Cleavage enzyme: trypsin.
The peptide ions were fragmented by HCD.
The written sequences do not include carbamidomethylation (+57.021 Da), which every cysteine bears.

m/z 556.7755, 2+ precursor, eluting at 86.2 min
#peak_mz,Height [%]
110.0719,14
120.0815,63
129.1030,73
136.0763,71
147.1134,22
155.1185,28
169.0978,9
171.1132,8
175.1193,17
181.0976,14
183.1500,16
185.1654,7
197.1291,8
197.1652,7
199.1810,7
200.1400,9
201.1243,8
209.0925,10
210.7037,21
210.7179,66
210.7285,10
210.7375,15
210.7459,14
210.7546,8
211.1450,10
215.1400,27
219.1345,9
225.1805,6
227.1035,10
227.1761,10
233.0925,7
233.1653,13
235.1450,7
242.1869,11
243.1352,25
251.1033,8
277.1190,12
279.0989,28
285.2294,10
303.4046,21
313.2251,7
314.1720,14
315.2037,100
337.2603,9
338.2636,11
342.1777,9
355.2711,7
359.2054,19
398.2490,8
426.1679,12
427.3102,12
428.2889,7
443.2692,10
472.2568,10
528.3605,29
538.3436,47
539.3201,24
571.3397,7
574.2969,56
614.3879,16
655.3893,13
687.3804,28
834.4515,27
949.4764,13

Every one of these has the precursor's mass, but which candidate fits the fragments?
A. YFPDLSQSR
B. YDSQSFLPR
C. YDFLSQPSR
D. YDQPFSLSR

Pick C, YDFLSQPSR.

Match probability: 99%
Fragment annotation:
120.0815,immonium F
136.0763,immonium Y
175.1193,y1
251.1033,a2
279.0989,b2
342.1777,y3-NH3
359.2054,y3
426.1679,b3
574.2969,y5
687.3804,y6
834.4515,y7
949.4764,y8